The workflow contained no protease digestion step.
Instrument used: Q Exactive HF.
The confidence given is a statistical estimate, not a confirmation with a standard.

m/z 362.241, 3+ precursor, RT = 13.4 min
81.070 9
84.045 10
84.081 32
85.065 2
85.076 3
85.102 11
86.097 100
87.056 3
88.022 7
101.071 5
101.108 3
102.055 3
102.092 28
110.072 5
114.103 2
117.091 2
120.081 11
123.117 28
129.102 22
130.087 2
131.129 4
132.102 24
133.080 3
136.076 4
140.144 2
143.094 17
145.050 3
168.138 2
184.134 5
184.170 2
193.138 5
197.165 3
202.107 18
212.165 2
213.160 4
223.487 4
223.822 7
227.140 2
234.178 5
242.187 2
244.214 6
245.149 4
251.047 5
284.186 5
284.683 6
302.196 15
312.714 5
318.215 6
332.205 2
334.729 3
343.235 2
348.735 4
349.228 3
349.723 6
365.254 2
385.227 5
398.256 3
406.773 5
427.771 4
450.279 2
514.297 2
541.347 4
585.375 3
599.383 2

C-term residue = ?
Leucine or isoleucine (L/I)

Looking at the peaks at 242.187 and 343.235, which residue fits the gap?
The gap amounts to 101.048; the matching residue is threonine (T) at residue mass 101.048.

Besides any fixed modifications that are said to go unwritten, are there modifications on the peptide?
No reportable modification.

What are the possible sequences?
- KLTKQQLIL, probability 90%

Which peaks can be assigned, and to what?
84.045 = imm Q-NH3, 84.081 = imm K-NH3, 86.097 = imm L/I, 101.071 = imm Q, 101.108 = a1, 132.102 = y1, 242.187 = b2, 343.235 = b3, 599.383 = b5

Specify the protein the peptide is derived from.
26S proteasome non-ATPase regulatory subunit 8 (PSMD8, P48556), residues 135 to 143.

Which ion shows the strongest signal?
The m/z 86.097 peak is imm L/I, meaning the immonium ion of leucine or isoleucine.